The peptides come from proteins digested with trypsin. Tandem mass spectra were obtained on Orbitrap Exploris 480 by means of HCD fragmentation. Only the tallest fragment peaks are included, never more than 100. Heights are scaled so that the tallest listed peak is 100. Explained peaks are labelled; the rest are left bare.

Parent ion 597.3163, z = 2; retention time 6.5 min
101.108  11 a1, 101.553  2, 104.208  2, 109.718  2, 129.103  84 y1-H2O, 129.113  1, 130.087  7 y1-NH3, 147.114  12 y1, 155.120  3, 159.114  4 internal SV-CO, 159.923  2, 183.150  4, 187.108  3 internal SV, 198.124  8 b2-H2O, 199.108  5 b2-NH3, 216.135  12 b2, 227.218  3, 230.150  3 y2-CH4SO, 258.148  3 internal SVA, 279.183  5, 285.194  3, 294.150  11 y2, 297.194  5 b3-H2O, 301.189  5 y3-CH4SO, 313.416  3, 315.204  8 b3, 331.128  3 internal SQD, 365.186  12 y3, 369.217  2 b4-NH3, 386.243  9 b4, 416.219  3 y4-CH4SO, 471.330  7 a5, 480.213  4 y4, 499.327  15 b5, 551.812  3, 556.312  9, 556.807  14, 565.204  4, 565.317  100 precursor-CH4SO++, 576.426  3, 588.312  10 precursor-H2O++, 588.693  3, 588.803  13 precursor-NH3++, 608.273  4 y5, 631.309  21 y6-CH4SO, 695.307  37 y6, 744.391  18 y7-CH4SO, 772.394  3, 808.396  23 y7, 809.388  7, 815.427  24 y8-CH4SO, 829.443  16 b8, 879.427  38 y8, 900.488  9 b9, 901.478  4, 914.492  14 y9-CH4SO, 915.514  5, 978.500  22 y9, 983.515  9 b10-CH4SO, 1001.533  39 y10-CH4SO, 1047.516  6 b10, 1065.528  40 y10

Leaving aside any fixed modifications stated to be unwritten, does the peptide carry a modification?
Yes, as follows: oxidation on M10.

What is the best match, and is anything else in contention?
KSVALSQDAM[Oxidation]K 99%

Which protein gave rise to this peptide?
Molecular chaperone Skp (C3Y92_03375, A0A4P6HIT8, Solidesulfovibrio carbinolicus), residues 76 to 86.

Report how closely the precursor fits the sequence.
Calculation gives m/z 597.3134, hence an error of +4.9 ppm.